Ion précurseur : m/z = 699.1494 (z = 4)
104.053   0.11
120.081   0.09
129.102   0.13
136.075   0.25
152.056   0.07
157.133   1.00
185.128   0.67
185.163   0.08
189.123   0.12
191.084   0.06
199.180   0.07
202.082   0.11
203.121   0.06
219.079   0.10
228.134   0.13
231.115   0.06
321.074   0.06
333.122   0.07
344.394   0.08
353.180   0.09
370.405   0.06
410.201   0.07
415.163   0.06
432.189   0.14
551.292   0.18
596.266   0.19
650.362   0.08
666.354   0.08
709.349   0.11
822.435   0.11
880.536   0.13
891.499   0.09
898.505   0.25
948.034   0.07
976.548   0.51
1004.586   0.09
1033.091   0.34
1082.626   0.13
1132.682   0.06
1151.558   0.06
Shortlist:
- ALLNSMVIGVTEGFTKKLQLVGVGYR [high, 90%]
Elemental formula: C127H213N33O35S
Calculated monoisotopic mass: 2792.5623 Da
Mass error: +2.2 ppm
Explained intensity: 77%
Order not fixed by the main ion series: A1-L2, L3-M6, T11-K16, Q19-L20, G22-R26
Matched peaks: 104.053 is immonium M, 120.081 is immonium F, 136.075 is immonium Y, 157.133 is a2, 185.128 is b2, 191.084 is internal-SM-CO, 202.082 is internal-NS, 203.121 is internal-MV-CO, 219.079 is internal-SM, 228.134 is internal-LN, 231.115 is internal-MV, 333.122 is internal-NSM, 432.189 is internal-NSMV, 551.292 is y5, 650.362 is y6, 822.435 is b16-H2O^2+, 891.499 is y8, 898.505 is y16^2+, 948.034 is y17^2+, 976.548 is y18^2+, 1004.586 is y9, 1033.091 is y19^2+, 1082.626 is y20^2+, 1132.682 is y10

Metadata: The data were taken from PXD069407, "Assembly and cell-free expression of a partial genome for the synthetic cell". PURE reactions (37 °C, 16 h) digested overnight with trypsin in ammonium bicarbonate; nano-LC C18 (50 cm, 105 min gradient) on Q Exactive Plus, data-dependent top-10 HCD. The sample: material: cell-free expression reaction (PURE system); time: 16 h at 37 °C; extract: tryptic digest. Proteolysis was carried out with trypsin.